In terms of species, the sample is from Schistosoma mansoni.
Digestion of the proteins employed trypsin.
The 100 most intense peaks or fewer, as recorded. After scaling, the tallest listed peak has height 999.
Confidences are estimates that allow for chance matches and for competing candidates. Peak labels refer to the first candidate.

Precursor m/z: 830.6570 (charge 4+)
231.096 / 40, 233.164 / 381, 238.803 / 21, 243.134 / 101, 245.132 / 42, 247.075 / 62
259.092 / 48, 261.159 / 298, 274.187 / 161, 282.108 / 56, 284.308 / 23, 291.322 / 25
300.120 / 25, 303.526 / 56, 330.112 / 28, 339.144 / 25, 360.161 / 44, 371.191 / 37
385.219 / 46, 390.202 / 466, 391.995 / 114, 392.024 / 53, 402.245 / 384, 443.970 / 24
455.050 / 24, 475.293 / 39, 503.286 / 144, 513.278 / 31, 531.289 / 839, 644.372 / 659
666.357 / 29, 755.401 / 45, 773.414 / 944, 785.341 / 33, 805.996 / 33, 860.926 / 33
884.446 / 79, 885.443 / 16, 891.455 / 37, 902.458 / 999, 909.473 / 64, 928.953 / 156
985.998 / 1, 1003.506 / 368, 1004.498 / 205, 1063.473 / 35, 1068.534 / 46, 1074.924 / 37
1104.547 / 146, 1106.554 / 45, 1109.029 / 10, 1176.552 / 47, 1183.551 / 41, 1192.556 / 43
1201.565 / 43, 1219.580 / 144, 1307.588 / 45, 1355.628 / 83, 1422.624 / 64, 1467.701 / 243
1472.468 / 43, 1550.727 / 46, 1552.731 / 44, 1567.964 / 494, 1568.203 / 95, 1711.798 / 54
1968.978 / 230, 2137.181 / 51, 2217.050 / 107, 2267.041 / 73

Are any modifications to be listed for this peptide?
No reportable modification.

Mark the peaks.
internal TE (231.096) | a2 (233.164) | internal LE (243.134) | internal LM (245.132) | internal MD (247.075) | internal EE (259.092) | b2 (261.159) | y2 (274.187) | internal LMD (360.161) | internal LEQ (371.191) | y3-NH3 (385.219) | b3 (390.202) | y3 (402.245) | a4 (475.293) | b4 (503.286) | y4-H2O (513.278) | y4 (531.289) | y5 (644.372) | y6-H2O (755.401) | y6 (773.414) | y7-H2O (884.446) | y7-H2O isotope (885.443) | b7-H2O (891.455) | y7 (902.458) | b7 (909.473) | b15²⁺ (928.953) | y8 (1003.506) | y9 (1104.547) | y10-H2O (1201.565) | y10 (1219.580)

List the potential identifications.
- FLEIYKDEAERFDTVLMDTTEELEQVR | 99%

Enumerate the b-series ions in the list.
b2, b3, b4, b7 and b15.